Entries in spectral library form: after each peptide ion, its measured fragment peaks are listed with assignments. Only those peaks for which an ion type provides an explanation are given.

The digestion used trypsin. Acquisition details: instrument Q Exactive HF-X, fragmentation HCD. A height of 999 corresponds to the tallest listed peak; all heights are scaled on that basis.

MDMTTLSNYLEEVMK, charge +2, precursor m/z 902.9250
104.054 335 M immonium
247.077 831 b2
278.156 456 y2
378.122 276 b3
748.391 235 y6
1112.547 999 y9
1225.612 577 y10
1326.660 583 y11
Assignment confidence: confident, 99%

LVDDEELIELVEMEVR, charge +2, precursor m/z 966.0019
175.122 248 y1
185.167 641 a2
213.163 315 b2
231.065 58 int. DD
243.136 48 int. EL
245.079 63 int. DE
274.191 206 y2
328.191 134 b3
360.108 170 int. DDE
374.126 115 int. DEE
403.236 131 y3
443.218 132 b4
459.176 84 int. VDDE
487.208 104 int. DEEL
489.149 220 int. DDEE
534.275 234 y4
544.271 58 a5
572.264 88 b5
663.320 580 y5
683.294 94 b6-18
701.312 368 b6
762.387 469 y6
796.375 80 b7-18
814.393 254 b7
875.474 527 y7
927.469 64 b8
1004.523 999 y8
1056.524 94 b9
1117.607 780 y9
1230.696 418 y10
1359.740 244 y11
1488.779 70 y12
1603.805 64 y13
1718.820 215 y14
Assignment confidence: confident, 99%